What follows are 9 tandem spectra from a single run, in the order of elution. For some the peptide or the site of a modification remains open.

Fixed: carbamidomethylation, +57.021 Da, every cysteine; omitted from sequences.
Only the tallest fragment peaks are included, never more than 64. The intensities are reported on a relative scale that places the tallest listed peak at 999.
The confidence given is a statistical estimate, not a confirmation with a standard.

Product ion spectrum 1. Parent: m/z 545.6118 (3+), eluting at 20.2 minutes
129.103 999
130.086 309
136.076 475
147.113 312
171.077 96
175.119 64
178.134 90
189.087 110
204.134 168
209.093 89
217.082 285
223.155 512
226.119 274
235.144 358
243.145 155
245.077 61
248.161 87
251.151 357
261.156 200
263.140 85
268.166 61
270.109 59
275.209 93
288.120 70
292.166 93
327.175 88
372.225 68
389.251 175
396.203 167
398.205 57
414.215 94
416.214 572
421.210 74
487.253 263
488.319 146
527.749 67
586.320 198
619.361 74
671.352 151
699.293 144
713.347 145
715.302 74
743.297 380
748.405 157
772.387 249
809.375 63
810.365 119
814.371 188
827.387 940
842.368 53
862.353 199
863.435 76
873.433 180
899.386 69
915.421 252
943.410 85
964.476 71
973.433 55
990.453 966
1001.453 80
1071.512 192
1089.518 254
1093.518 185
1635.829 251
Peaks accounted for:
129.103 → y1-H2O
130.086 → y1-NH3
136.076 → imm(Y)
147.113 → y1
223.155 → a2
251.151 → b2
275.209 → y2
327.175 → b5-H2O 2+
372.225 → y3-NH3
389.251 → y3
396.203 → b3-H2O
414.215 → b3
421.210 → YKE internal
488.319 → y4
619.361 → y5
671.352 → b5
748.405 → y6
863.435 → y7
964.476 → y8
1093.518 → y9
Top candidate: HIYKETDEMVNKK [99%]
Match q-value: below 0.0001
Probable second peptide in the scan: TDTGEVAPDGK, charge 2, m/z 545.26; its peaks: y2 204.134, b2 217.082, y4 416.214, y5 487.253, y6 586.320, y8 772.387, y9 873.433

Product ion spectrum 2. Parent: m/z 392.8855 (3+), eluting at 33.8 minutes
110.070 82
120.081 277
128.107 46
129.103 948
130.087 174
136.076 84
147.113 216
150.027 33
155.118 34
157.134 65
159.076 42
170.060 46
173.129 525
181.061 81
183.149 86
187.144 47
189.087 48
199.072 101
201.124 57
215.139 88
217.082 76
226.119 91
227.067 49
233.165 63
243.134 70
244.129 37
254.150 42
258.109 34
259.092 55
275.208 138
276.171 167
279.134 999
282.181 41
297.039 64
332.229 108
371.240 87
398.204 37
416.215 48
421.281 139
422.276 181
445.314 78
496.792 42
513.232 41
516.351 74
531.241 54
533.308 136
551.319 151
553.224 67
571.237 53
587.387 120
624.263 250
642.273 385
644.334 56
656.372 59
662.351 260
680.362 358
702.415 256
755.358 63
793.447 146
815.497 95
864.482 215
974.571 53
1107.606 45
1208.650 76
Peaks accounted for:
110.070 → imm(H)
120.081 → imm(F)
129.103 → y1-H2O
130.087 → y1-NH3
147.113 → y1
173.129 → y3 2+
233.165 → a2
656.372 → y6
Top candidate: LFLM(+15.99)HSSVVK [45%]
Probable second peptide in the scan: IEDTDKAIEEFKK, charge 4, m/z 392.21; its peaks: b2 243.134, y2 275.208, y3 422.276, y4 551.319, y5 680.362, y6 793.447, y7 864.482, y9 1107.606, y10 1208.650

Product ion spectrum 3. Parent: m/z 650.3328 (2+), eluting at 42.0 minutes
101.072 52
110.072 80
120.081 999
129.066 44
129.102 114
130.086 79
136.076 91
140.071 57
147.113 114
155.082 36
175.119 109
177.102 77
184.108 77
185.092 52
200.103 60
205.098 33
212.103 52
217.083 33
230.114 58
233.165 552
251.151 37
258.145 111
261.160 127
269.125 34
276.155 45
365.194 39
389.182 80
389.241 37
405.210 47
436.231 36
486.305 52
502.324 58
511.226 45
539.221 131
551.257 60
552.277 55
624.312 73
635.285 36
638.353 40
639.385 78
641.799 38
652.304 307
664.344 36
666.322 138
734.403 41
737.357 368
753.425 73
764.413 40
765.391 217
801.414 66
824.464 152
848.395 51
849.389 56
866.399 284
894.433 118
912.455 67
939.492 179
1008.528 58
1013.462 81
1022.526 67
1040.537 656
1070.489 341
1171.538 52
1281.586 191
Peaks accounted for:
101.072 → a2
129.066 → b2
129.102 → y1-H2O
130.086 → y1-NH3
136.076 → imm(Y)
147.113 → y1
200.103 → b3
638.353 → y5
801.414 → y6
Top candidate: AGAADLYYTQVK [90%]
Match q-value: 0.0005
Probable second peptide in the scan: FLTDANHLIEK, charge 2, m/z 650.85; its peaks: b2 261.160, y2 276.155, y3 389.241, y4 502.324, y5 639.385, y6 753.425, y7 824.464, b8 912.455, y8 939.492, y9 1040.537

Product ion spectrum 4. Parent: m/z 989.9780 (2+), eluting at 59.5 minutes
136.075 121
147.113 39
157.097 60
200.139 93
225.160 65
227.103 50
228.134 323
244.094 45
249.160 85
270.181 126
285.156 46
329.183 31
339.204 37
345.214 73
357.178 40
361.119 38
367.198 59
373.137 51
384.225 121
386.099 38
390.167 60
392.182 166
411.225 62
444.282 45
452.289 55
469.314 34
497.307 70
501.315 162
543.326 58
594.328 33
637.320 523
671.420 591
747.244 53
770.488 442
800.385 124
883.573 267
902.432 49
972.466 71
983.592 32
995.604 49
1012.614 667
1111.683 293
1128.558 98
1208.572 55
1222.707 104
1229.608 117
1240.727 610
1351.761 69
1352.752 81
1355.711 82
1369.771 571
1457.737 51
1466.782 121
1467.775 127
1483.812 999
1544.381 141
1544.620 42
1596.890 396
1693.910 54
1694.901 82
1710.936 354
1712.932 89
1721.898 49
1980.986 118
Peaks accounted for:
136.075 → imm(Y)
147.113 → y1
249.160 → a2
392.182 → b3
411.225 → y3
637.320 → y5
800.385 → y6
972.466 → y8
1128.558 → y10
1229.608 → y11
Top candidate: IYDMGGITGVATYPEYTK [90%]
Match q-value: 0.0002

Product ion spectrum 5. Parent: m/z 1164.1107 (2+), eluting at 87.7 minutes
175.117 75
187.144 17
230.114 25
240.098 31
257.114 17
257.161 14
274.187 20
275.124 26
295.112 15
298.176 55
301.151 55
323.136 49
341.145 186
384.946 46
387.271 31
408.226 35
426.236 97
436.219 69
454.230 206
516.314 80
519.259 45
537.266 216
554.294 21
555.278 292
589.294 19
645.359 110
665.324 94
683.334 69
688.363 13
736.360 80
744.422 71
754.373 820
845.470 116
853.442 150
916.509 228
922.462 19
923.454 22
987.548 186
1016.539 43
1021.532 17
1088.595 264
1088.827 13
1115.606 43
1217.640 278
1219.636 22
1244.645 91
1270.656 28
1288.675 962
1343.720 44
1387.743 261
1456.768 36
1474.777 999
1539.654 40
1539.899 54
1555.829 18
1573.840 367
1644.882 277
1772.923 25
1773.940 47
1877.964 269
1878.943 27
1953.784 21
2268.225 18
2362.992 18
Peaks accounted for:
175.117 → y1
230.114 → QT internal
240.098 → b2
257.161 → y2-NH3
274.187 → y2
301.151 → TQA internal
323.136 → b3-H2O
341.145 → b3
387.271 → y3
426.236 → a4
436.219 → b4-H2O
454.230 → b4
516.314 → y4
537.266 → b5-H2O
555.278 → b5
645.359 → y5
665.324 → b6-H2O
683.334 → b6
736.360 → b7-H2O
744.422 → y6
754.373 → b7
845.470 → y7
853.442 → b8
916.509 → y8
922.462 → b9-H2O
923.454 → b9-NH3
987.548 → y9
1021.532 → b10-H2O
1088.595 → y10
1217.640 → y11
1270.656 → y12-H2O
1288.675 → y12
1387.743 → y13
1456.768 → y14-H2O
1474.777 → y14
1555.829 → y15-H2O
1573.840 → y15
1644.882 → y16
Top candidate: (-17.03)-QQTLTQAVSVAETAATVEEIVR [99%]
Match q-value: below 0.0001

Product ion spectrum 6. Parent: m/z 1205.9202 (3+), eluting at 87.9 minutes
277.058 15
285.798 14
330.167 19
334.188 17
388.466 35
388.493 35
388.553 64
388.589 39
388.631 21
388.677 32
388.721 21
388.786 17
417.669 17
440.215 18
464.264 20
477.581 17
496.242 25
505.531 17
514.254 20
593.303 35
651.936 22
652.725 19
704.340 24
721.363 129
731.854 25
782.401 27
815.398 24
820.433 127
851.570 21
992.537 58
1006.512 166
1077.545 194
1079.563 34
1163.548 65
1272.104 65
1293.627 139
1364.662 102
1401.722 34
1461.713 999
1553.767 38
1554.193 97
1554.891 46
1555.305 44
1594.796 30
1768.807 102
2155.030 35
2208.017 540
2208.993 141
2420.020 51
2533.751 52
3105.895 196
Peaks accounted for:
330.167 → b3
334.188 → PHV internal
440.215 → PLND internal
464.264 → y4
496.242 → b5-H2O
514.254 → b5
593.303 → y5
704.340 → y6-NH3
721.363 → y6
815.398 → b8
820.433 → y7
1006.512 → y8
1077.545 → y9
1293.627 → y11
1364.662 → y12
1461.713 → y13
1768.807 → y15
2155.030 → b19
2208.017 → y19
Top candidate: ITDSPIGMIFPHVPLNDCFPASEAWVQEFAAR [90%]
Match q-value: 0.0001

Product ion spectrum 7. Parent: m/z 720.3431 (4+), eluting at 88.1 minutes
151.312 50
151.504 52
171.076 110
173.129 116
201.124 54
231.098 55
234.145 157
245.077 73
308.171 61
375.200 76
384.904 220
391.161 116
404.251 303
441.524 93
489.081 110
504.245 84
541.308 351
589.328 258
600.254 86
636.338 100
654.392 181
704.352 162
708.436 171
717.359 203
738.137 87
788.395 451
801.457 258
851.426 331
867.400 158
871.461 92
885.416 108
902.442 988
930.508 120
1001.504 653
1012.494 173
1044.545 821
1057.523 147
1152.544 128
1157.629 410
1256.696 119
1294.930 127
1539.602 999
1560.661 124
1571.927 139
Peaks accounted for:
375.200 → y3
589.328 → y5
704.352 → y6
851.426 → y7
871.461 → b8
1057.523 → b10
1152.544 → y10
Top candidate: FSTIHALTEGYYDEVTEAFDTIAER [90%]
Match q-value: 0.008
Probable second peptide in the scan: KATLDGMANVLNEFLHGISK, charge 3, m/z 720.05; its peaks: y2 234.145, y4 404.251, y5 541.308, y6 654.392, b7 717.359, b8 788.395, y7 801.457, b10 1001.504, y9 1044.545, y10 1157.629, y11 1256.696

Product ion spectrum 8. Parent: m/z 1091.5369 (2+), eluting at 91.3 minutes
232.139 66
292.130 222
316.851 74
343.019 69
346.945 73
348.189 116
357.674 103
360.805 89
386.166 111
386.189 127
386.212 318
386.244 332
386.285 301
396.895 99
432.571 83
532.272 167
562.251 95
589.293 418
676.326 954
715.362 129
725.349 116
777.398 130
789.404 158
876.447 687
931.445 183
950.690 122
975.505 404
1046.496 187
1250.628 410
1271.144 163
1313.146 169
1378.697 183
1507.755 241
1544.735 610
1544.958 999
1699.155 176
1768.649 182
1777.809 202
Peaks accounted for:
348.189 → y4
386.166 → EQGA internal
532.272 → y6
562.251 → b5
589.293 → y7
676.326 → y8
789.404 → y9
876.447 → y10
975.505 → y11
1250.628 → y14
1378.697 → y15
1507.755 → y16
Top candidate: GIDFEIEQGAFVSISGPSGSGK [99%]
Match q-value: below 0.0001

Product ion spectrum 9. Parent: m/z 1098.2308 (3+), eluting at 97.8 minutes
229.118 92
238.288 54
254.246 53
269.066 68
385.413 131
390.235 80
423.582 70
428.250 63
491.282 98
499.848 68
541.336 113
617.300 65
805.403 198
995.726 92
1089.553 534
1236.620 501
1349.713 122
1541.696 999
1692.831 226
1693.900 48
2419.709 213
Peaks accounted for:
229.118 → ID internal
390.235 → y4
428.250 → b4
491.282 → y5
541.336 → b5
805.403 → y8
1089.553 → y11
1236.620 → y12
1349.713 → y13
1692.831 → y16
Top candidate: VISQIDNFVSVNNAVDIDLFGQVNAETSGVK [90%]
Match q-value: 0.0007

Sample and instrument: Recorded for this sample: organism: Treponema phagedenis; material: cell pellet. The proteins were cleaved with trypsin. Mass spectrometer used: Q Exactive.